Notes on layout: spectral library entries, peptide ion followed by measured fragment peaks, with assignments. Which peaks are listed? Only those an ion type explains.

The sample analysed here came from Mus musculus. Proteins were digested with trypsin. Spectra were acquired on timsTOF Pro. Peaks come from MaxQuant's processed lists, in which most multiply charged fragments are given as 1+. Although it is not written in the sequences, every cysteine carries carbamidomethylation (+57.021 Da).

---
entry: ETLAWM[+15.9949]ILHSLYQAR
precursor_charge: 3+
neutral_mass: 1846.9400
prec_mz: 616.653
mz_values: [231.09, 326.17, 338.18, 397.21, 405.16, 518.24, 537.28, 583.28, 624.33, 650.36, 737.39, 859.96, 874.45, 1100.63, 1183.65, 1369.73, 1433.73, 1504.77, 1553.85, 1617.85]
intensity_values: [5, 13, 6, 11, 6, 6, 18, 8, 40, 19, 43, 8, 78, 34, 32, 56, 100, 100, 30, 45]
annotation: ["b2", "b3-H2O", "internal LHS", "b4-H2O", "internal AWM[+15.9949]", "internal LAWM[+15.9949]", "y4", "b5-H2O", "y10^2+", "y5", "y6", "y14^2+", "y7", "y9", "y10-CH4SO", "y11-CH4SO", "y11", "y12", "y13-CH4SO", "y13"]
Probability correct: 99%